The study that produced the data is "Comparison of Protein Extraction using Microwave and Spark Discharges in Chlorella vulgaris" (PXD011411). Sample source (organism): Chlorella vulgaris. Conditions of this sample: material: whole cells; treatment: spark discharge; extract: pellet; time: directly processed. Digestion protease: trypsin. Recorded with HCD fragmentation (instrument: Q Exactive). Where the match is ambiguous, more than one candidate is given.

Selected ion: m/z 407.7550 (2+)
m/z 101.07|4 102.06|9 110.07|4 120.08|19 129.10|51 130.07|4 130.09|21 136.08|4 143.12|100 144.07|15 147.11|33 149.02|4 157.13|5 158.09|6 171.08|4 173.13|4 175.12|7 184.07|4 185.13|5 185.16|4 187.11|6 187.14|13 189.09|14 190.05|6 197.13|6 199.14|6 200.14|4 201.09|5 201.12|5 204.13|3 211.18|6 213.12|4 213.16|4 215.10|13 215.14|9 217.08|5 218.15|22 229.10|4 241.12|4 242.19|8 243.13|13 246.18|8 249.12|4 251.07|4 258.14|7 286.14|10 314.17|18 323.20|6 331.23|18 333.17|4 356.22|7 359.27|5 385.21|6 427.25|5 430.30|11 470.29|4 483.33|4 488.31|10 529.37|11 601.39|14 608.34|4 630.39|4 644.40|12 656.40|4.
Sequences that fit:
  [Carbamidomethyl]-LDVVIAK | 0.90
Modified residues: carbamidomethylation on the N-terminus; Calculated mass: 813.4960 Da; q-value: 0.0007; From protein: Uncharacterized protein (D9Q98_010584, A0A9D4TQP5); Position in protein: 198-204; Organism: Chlorella vulgaris
Annotated peaks:
m/z 101.07|4(?) 102.06|9(?) 110.07|4(?) 120.08|19(?) 129.10|51(y1-H2O+) 130.07|4(?) 130.09|21(y1-NH3+) 136.08|4(?) 143.12|100(a1+) 144.07|15(?) 147.11|33(y1+) 149.02|4(?) 157.13|5(?) 158.09|6(?) 171.08|4(?) 173.13|4(?) 175.12|7(?) 184.07|4(?) 185.13|5(?) 185.16|4(?) 187.11|6(?) 187.14|13(?) 189.09|14(?) 190.05|6(?) 197.13|6(?) 199.14|6(?) 200.14|4(y2-H2O+) 201.09|5(?) 201.12|5(y2-NH3+) 204.13|3(?) 211.18|6(?) 213.12|4(?) 213.16|4(?) 215.10|13(?) 215.14|9(?) 217.08|5(?) 218.15|22(y2+) 229.10|4(?) 241.12|4(?) 242.19|8(?) 243.13|13(?) 246.18|8(?) 249.12|4(?) 251.07|4(?) 258.14|7(a2+) 286.14|10(b2+) 314.17|18(int DVV) 323.20|6(?) 331.23|18(y3+) 333.17|4(?) 356.22|7(?) 359.27|5(?) 385.21|6(b3+) 427.25|5(int DVVI) 430.30|11(y4+) 470.29|4(?) 483.33|4(?) 488.31|10(?) 529.37|11(y5+) 601.39|14(?) 608.34|4(?) 630.39|4(?) 644.40|12(y6+) 656.40|4(?).